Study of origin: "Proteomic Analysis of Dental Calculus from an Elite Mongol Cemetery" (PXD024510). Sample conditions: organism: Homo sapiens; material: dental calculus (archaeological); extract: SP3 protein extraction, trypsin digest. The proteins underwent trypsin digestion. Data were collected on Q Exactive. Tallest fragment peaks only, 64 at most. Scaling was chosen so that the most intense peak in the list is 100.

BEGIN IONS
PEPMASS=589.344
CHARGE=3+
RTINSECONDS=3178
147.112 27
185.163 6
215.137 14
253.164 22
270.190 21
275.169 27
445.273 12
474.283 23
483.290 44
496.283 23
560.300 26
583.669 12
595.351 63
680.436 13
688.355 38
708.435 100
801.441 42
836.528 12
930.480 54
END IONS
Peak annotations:
m/z 147.112: y1 +K
m/z 275.169: y3 +GA
m/z 445.273: y5 +AV
m/z 560.300: y6 +D
m/z 688.355: y7 +Q
m/z 801.441: y8 +I
m/z 930.480: y9 +E
m/z 270.190: b2 +LR
m/z 496.283: b4 +PE
m/z 595.351: b5 +V
m/z 708.435: b6 +L
m/z 836.528: b7 +K
m/z 483.290: b8++ +E
m/z 253.164: b2-NH3
m/z 474.283: b8-H2O++
m/z 680.436: a6
m/z 583.669: precursor-NH3+++
Matches:
1. LRPEVLKEIQDAVGAK: 0.99
Share of listed intensity explained: 97%
Bond coverage: 11 of 15
Neutral mass: 1765.010 Da